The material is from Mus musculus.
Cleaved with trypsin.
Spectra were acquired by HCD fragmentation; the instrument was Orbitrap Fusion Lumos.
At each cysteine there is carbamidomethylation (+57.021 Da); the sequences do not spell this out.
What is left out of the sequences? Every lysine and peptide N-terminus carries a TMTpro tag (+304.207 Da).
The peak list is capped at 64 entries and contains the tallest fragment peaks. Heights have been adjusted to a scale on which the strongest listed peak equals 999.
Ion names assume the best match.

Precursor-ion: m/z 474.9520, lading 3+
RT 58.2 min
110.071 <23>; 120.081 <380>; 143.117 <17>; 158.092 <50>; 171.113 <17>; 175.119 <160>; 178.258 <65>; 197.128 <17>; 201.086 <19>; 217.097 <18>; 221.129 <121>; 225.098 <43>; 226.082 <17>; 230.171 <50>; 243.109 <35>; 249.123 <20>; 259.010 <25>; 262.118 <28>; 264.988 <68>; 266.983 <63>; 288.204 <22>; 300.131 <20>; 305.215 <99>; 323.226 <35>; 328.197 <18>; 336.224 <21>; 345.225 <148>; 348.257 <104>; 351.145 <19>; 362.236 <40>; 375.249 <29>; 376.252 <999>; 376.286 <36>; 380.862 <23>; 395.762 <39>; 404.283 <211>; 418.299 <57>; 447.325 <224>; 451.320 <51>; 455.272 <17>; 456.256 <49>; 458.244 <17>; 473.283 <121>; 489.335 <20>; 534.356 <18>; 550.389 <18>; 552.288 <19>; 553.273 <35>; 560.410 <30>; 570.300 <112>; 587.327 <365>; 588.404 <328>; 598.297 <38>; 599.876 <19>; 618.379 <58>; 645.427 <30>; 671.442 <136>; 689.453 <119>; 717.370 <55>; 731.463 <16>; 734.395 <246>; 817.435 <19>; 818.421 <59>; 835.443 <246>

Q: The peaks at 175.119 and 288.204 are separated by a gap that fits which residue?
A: Difference 113.085, in line with leucine or isoleucine (L/I) (residue mass 113.084).

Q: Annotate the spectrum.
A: 376.25 is b1, 120.08 is immonium F, 587.33 is y5, 588.40 is b3, 835.44 is y7, 734.40 is y6, 447.33 is a2, 175.12 is y1, 345.23 is y3, 671.44 is b4-H2O, 473.28 is y4, 221.13 is internal TF-CO, 689.45 is b4, 570.30 is y5-NH3, 348.26 is a1, 305.22 is whole tag, 818.42 is y7-NH3, 717.37 is y6-NH3, 158.09 is y1-NH3, 456.26 is y4-NH3, 243.11 is internal NQ, 560.41 is a3, 262.12 is internal FN, 288.20 is y2, 300.13 is internal NQG, 249.12 is internal TF, 817.44 is y7-H2O, 328.20 is y3-NH3, 455.27 is y4-H2O, 143.12 is internal GL-CO, 171.11 is internal GL

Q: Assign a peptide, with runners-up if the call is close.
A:
1. AVITFNQGLR: confident, 99%

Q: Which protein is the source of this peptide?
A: Acetyl-coenzyme A synthetase 2-like, mitochondrial (Acss1, Q99NB1), residues 208 to 217.

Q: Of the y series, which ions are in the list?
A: y1, y2, y3, y4, y5, y6 and y7.